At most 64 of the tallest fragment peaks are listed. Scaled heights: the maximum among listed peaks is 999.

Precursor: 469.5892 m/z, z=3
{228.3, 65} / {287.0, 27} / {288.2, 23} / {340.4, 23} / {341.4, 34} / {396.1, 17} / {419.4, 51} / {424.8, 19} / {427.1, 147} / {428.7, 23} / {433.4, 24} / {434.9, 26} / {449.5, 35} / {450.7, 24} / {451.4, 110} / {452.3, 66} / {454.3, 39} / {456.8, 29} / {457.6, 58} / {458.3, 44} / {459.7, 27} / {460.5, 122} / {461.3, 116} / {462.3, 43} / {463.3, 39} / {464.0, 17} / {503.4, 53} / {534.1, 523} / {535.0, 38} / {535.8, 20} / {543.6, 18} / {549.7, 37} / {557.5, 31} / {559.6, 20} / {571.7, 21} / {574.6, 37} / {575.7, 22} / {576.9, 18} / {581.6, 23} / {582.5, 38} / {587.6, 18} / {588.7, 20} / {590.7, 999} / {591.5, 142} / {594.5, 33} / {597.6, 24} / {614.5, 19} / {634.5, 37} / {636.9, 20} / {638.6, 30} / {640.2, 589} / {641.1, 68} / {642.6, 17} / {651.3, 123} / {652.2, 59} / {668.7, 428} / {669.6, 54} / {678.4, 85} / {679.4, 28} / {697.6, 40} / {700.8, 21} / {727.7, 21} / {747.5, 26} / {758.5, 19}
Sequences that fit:
1) AGVLFESLEDAKK | 95%
Molecular formula: C63H103N15O21; Calculated monoisotopic mass: 1405.7453 Da; Precursor error: +0.3 ppm; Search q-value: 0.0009; Species: Selaginella moellendorffii; Order not shown by the fragments: E6-K13
Fragment ions:
m/z 228.3: b3
m/z 341.4: b4
m/z 427.1: y11^3
m/z 451.4: y8-H2O^2
m/z 460.5: y8^2
m/z 534.1: y9^2
m/z 590.7: y10^2 or y5
m/z 640.2: y11^2
m/z 668.7: y12^2

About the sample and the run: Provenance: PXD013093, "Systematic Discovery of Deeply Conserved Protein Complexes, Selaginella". Organism: Selaginella moellendorffii. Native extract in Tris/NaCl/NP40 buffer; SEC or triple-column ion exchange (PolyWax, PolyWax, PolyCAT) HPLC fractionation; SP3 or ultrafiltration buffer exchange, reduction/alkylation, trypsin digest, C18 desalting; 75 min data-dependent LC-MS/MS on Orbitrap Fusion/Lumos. The sample: run type: fraction series; material: green tissue; extract: native protein extract, size exclusion chromatography; fraction: SEC fraction 12. The peptides come from proteins digested with trypsin. Instrument used: Orbitrap Fusion Lumos. Fragment m/z values are accurate only to about 0.5.